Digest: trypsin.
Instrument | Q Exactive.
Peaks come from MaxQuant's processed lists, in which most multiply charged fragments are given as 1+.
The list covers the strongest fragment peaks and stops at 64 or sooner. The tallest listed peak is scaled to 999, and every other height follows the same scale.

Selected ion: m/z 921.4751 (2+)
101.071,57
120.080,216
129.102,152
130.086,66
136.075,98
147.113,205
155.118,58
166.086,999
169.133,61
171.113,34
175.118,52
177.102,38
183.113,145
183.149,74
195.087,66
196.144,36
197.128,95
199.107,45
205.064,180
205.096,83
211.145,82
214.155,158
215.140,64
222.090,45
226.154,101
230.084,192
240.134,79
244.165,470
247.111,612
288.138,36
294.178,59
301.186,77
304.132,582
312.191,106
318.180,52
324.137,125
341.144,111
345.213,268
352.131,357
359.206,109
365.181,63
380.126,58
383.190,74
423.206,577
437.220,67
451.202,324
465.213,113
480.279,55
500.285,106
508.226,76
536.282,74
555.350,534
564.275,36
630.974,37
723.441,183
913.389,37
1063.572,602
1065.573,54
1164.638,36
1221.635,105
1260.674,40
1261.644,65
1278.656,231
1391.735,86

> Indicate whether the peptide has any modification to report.
Yes (oxidation on M2).

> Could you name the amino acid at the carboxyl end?
K, that is, lysine.

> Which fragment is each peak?
imm. F = 120.080, y1-H2O = 129.102, y1-NH3 = 130.086, y1 = 147.113, int IG = 171.113, int GF-CO = 177.102, b2-CH4SO = 183.113, int PI-CO = 183.149, int IT-H2O = 197.128, int TP = 199.107, int M[Oxidation]G = 205.064, int GF = 205.096, int PI = 211.145, int IT = 215.140, y2-H2O = 226.154, b3-CH4SO = 240.134, y2 = 244.165, b2 = 247.111, int PIT-H2O = 294.178, b3 = 304.132, int PIT = 312.191, int GFI = 318.180, int PEN = 341.144, y3 = 345.213, int M[Oxidation]GF = 352.131, a4 = 423.206, b4 = 451.202, int M[Oxidation]GFI = 465.213, int PAPIT = 480.279, b5-CH4SO = 500.285, y5 = 555.350, b5 = 564.275, y7 = 723.441, y10 = 1063.572, y11 = 1164.638, y12 = 1221.635, y13-H2O = 1260.674, y13-NH3 = 1261.644, y13 = 1278.656, y14 = 1391.735

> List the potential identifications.
VM[Oxidation]GFIGGTPENPAPITPK (confidence 99%)

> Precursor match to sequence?
The theoretical m/z is 921.4769, which gives an error of -2.0 ppm.

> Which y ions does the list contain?
y1, y2, y3, y5, y7, y10, y11, y12, y13 and y14.

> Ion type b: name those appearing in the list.
b2, b3, b4 and b5.

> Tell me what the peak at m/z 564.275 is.
m/z 564.275 is due to b5, that is, the first 5 residues (VMGFI), charge 1+.